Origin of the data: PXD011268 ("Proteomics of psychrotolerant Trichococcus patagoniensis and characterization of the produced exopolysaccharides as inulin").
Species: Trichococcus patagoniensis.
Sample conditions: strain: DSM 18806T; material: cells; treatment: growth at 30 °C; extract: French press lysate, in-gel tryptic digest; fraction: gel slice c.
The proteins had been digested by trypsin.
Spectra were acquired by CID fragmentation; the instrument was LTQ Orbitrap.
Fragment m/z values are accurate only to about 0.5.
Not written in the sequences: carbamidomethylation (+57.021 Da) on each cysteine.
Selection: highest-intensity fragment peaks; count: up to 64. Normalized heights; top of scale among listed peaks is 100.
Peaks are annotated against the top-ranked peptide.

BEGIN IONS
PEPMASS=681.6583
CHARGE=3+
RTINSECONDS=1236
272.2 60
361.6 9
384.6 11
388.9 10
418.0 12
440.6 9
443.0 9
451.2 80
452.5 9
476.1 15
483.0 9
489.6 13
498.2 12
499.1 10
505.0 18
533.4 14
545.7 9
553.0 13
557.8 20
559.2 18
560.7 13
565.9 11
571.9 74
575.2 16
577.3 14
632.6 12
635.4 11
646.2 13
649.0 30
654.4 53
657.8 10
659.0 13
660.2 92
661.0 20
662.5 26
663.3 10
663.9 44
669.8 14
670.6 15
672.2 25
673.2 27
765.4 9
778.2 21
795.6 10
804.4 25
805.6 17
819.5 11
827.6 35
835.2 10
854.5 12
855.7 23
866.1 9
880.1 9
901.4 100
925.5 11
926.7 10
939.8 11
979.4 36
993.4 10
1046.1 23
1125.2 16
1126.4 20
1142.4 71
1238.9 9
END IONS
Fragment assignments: 440.6 is b8^2; 451.2 is y9^2; 476.1 is y5; 571.9 is b10^2; 765.4 is b7; 804.4 is y8; 827.6 is b15^2; 854.5 is y16^2; 901.4 is y9; 979.4 is b9; 1142.4 is b10
Assignment: MGM[Oxidation]TEKADVYPQSLSGGQK (prob. 55%); or M[Oxidation]GMTEKADVYPQSLSGGQK (prob. 40%)
Source protein: Amino acid ABC transporter ATP-binding protein (PAAT family) (C8U37_11458, A0A2T5IHL4)
Protein positions: 124-142
Observed mass: 2041.953 Da